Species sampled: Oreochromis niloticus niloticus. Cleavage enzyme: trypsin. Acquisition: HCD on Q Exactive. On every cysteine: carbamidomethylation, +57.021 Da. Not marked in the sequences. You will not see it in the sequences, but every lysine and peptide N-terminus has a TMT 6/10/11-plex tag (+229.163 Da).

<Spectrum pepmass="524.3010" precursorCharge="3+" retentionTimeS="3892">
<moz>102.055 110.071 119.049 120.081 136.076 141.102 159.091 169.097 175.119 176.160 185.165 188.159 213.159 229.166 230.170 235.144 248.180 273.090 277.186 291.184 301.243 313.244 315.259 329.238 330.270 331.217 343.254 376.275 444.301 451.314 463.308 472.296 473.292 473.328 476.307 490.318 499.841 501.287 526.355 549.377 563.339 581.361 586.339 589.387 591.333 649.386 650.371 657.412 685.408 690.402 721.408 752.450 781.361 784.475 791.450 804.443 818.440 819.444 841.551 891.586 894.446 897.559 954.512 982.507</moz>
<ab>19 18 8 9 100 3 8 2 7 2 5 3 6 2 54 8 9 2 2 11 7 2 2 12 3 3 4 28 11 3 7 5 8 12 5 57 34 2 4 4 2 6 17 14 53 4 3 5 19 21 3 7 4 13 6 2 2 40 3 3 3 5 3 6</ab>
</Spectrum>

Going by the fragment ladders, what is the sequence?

Precursor record: m/z 524.3010 | charge 3+ | neutral mass 1569.881 Da.

y ions: C-terminus first, starting mass water plus a proton (19.018):
y1 376.275: +357.257 = K(+229.16)
y2 490.318: +114.043 = N
y3 589.387: +99.069 = V
y4 752.450: +163.063 = Y
Between the last y ion and the whole peptide (MH+): 818.44 = a gap, left open

b ions, from the N-terminus, starting at a proton (1.007):
b1 329.238: +328.231 = V with the terminal +229.16
b2 476.307: +147.069 = F
b3 591.333: +115.026 = D
b4 690.402: +99.069 = V
b5 819.444: +129.042 = E
b6 982.507: +163.063 = Y
Subtracting water and the last b ion from MH+: 570.37 = a gap, left open

Matched peptide: VFDVEYVNK. Calculated mass: 1569.881 Da.

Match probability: 0.99
Peak labels: {"imm. E": 102.055, "imm. F": 120.081, "imm. Y": 136.076, "cleaved tag": 230.170, "a1": 301.243, "b1": 329.238, "y1": 376.275, "y2-NH3": 473.292, "b2": 476.307, "y2": 490.318, "a3": 563.339, "y3": 589.387, "b3": 591.333, "b4": 690.402, "y4": 752.450, "a5": 791.450, "b5": 819.444, "a6": 954.512, "b6": 982.507}
Another precursor seems to contribute: LENVVLVVPAKPK, charge 4, m/z 524.10; its peaks: b2 472.296, y2 473.328, b3 586.339, b4 685.408, b5 784.475, b6 897.559